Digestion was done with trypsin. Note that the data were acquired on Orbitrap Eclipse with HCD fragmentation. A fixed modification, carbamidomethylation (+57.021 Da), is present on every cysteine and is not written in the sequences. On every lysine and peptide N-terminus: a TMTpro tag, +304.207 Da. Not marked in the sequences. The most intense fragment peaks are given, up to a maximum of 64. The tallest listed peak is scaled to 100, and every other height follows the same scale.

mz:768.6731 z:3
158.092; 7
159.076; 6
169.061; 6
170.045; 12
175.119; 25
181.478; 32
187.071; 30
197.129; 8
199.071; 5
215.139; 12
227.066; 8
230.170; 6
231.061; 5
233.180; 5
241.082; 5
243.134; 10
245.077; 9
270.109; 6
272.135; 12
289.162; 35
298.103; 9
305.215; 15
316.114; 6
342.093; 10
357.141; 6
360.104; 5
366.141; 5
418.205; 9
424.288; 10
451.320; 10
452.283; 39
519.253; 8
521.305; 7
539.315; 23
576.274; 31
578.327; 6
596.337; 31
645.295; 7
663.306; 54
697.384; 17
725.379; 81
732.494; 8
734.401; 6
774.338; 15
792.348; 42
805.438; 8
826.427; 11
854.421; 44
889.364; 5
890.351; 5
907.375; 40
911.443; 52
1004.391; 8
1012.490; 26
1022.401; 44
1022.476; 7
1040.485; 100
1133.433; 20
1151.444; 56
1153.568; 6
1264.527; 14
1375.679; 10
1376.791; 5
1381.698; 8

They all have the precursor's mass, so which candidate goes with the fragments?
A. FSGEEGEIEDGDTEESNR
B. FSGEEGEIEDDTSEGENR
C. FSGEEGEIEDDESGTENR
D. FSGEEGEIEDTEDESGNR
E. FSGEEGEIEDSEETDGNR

Select C (FSGEEGEIEDDESGTENR).

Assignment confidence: near certain
Annotated peaks:
  175.119 y_1
  289.162 y_2
  418.205 y_3
  519.253 y_4
  576.274 y_5
  663.306 y_6
  792.348 y_7
  907.375 y_8
  1022.401 y_9
  1151.444 y_10
  1264.527 y_11
  452.283 b_1
  539.315 b_2
  596.337 b_3
  725.379 b_4
  854.421 b_5
  911.443 b_6
  1040.485 b_7
  1153.568 b_8
  158.092 y_1-NH3
  272.135 y_2-NH3
  645.295 y_6-H2O
  774.338 y_7-H2O
  889.364 y_8-H2O
  890.351 y_8-NH3
  1004.391 y_9-H2O
  1133.433 y_10-H2O
  521.305 b_2-H2O
  578.327 b_3-H2O
  1022.476 b_7-H2O
  424.288 a_1
  697.384 a_4
  826.427 a_5
  1012.490 a_7
  159.076 int(GT)
  169.061 int(GE-H2O)
  187.071 int(GE)
  215.139 int(EI-CO)
  227.066 int(ED-H2O)
  231.061 int(DD)
  243.134 int(EI)
  245.077 int(ED)
  298.103 int(GEE-H2O)
  316.114 int(GEE)
  342.093 int(EDD-H2O)
  360.104 int(EDD)
  305.215 cleaved tag